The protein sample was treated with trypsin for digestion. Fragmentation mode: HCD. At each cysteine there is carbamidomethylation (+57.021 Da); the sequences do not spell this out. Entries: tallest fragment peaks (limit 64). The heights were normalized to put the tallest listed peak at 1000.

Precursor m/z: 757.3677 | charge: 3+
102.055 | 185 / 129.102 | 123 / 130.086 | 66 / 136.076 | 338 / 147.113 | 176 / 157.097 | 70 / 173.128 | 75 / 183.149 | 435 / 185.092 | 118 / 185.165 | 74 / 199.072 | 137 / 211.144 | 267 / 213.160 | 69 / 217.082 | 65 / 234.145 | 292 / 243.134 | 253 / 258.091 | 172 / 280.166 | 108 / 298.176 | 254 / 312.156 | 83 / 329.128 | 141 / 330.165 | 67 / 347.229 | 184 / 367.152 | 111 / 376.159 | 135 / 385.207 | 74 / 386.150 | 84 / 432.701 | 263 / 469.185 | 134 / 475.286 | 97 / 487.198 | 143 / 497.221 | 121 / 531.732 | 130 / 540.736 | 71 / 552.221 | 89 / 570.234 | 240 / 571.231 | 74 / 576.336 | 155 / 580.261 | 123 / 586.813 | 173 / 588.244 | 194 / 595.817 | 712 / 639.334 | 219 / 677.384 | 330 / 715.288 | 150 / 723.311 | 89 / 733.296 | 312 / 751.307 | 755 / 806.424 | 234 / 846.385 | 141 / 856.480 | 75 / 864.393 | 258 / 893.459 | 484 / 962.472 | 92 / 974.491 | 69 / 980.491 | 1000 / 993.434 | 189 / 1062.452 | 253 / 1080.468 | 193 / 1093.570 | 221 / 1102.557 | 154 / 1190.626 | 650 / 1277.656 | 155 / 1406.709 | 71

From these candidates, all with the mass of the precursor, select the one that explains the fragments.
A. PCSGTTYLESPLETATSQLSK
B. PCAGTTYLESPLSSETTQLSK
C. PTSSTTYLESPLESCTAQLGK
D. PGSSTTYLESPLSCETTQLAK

Answer: B (PCAGTTYLESPLSSETTQLSK). b and y ions matched: 5 for A, 24 for B, 1 for C and 1 for D.

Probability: 99%
Fragment assignments: 147.113 -> y1, 234.145 -> y2, 347.229 -> y3, 475.286 -> y4, 576.336 -> y5, 677.384 -> y6, 806.424 -> y7, 893.459 -> y8, 980.491 -> y9, 1093.570 -> y10, 1190.626 -> y11, 595.817 -> y11(2+), 1277.656 -> y12, 639.334 -> y12(2+), 1406.709 -> y13, 258.091 -> b2, 329.128 -> b3, 386.150 -> b4, 487.198 -> b5, 588.244 -> b6, 751.307 -> b7, 864.393 -> b8, 993.434 -> b9, 1080.468 -> b10, 129.102 -> y1-18, 130.086 -> y1-17, 962.472 -> y9-18, 586.813 -> y11-18(2+), 469.185 -> b5-18, 570.234 -> b6-18, 733.296 -> b7-18, 846.385 -> b8-18, 1062.452 -> b10-18, 723.311 -> a7, 157.097 -> int(SP-28), 183.149 -> int(PL-28), 185.092 -> int(SP), 199.072 -> int(ES-18), 211.144 -> int(PL), 217.082 -> int(ES), 243.134 -> int(LE), 280.166 -> int(SPL-18), 298.176 -> int(SPL), 312.156 -> int(LES-18), 330.165 -> int(LES), 385.207 -> int(SPLS), 102.055 -> Imm-E, 136.076 -> Imm-Y